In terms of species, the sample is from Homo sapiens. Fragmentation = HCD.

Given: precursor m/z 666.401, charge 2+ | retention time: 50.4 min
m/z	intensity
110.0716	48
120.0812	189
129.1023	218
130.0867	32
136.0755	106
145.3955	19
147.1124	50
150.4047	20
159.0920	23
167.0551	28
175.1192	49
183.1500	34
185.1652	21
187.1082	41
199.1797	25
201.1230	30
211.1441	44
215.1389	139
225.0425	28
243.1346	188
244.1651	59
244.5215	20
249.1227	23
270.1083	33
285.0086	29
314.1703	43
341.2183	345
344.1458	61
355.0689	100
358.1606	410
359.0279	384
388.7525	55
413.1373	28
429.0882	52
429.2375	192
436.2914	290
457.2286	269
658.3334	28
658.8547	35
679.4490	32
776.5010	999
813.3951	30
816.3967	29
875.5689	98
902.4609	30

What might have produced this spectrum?
LEDVVPPIKPPK
Confidence: firm, 99%

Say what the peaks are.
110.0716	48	?
120.0812	189	?
129.1023	218	y1-H2O
130.0867	32	y1-NH3
136.0755	106	?
145.3955	19	?
147.1124	50	y1
150.4047	20	?
159.0920	23	?
167.0551	28	?
175.1192	49	?
183.1500	34	int(PI-CO)
185.1652	21	?
187.1082	41	?
199.1797	25	?
201.1230	30	?
211.1441	44	int(PI)
215.1389	139	a2
225.0425	28	?
243.1346	188	b2
244.1651	59	y2
244.5215	20	?
249.1227	23	?
270.1083	33	?
285.0086	29	?
314.1703	43	int(DVV)
341.2183	345	y3
344.1458	61	int(EDV)
355.0689	100	?
358.1606	410	b3
359.0279	384	?
388.7525	55	y7^2
413.1373	28	?
429.0882	52	?
429.2375	192	?
436.2914	290	int(PPIK)
457.2286	269	b4
658.3334	28	?
658.8547	35	?
679.4490	32	y6
776.5010	999	y7
813.3951	30	?
816.3967	29	?
875.5689	98	y8
902.4609	30	?

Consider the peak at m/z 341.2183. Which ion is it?
The peak at m/z 341.2183 is the ion y3, which here means the last 3 residues (PPK), charge 1+.

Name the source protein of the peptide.
Calmegin (CLGN, O14967), residues 254 to 265.